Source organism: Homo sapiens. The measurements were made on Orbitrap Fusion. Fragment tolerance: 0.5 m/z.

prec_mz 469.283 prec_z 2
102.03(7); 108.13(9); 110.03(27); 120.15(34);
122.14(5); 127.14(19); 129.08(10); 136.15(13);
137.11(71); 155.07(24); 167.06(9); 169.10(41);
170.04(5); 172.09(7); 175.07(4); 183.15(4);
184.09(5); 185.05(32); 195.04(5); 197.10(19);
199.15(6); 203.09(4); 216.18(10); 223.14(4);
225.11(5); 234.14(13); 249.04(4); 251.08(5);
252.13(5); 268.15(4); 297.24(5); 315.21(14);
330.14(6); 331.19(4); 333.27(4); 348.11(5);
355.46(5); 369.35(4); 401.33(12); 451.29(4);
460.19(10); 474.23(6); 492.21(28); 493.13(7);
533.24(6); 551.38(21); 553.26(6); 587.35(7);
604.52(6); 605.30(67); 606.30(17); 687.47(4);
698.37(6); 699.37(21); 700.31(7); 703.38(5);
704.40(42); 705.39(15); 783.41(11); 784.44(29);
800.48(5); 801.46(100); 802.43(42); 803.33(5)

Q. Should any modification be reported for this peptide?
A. Yes, list a heavy SILAC label on K1 and a heavy SILAC label on R8.

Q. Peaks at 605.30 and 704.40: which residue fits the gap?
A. Spacing 99.10 -> valine (V), residue mass 99.07.

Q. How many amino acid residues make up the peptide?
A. A total of 8 residues.

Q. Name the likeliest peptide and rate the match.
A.
1. K[+8.0142]PVLGSYR[+10.0083]	confident, 99%

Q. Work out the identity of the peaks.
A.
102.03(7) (n/a); 108.13(9) (n/a); 110.03(27) (n/a); 120.15(34) (n/a);
122.14(5) (n/a); 127.14(19) (n/a); 129.08(10) (n/a); 136.15(13) (immonium Y);
137.11(71) (n/a); 155.07(24) (n/a); 167.06(9) (y1-H2O); 169.10(41) (n/a);
170.04(5) (n/a); 172.09(7) (n/a); 175.07(4) (n/a); 183.15(4) (n/a);
184.09(5) (n/a); 185.05(32) (y1); 195.04(5) (n/a); 197.10(19) (n/a);
199.15(6) (n/a); 203.09(4) (n/a); 216.18(10) (b2-H2O); 223.14(4) (n/a);
225.11(5) (n/a); 234.14(13) (b2); 249.04(4) (n/a); 251.08(5) (n/a);
252.13(5) (n/a); 268.15(4) (n/a); 297.24(5) (n/a); 315.21(14) (b3-H2O);
330.14(6) (y2-H2O); 331.19(4) (n/a); 333.27(4) (b3); 348.11(5) (y2);
355.46(5) (n/a); 369.35(4) (n/a); 401.33(12) (y7++); 451.29(4) (n/a);
460.19(10) (parent-H2O++); 474.23(6) (y4-H2O); 492.21(28) (y4); 493.13(7) (y4 M+1);
533.24(6) (n/a); 551.38(21) (n/a); 553.26(6) (n/a); 587.35(7) (y5-H2O);
604.52(6) (n/a); 605.30(67) (y5); 606.30(17) (y5 M+1); 687.47(4) (n/a);
698.37(6) (n/a); 699.37(21) (n/a); 700.31(7) (n/a); 703.38(5) (n/a);
704.40(42) (y6); 705.39(15) (y6 M+1); 783.41(11) (y7-H2O); 784.44(29) (y7-NH3);
800.48(5) (n/a); 801.46(100) (y7); 802.43(42) (y7 M+1); 803.33(5) (n/a)

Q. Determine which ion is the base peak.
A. For m/z 801.46, the assignment is y7: the last 7 residues (PVLGSYR), charge 1+.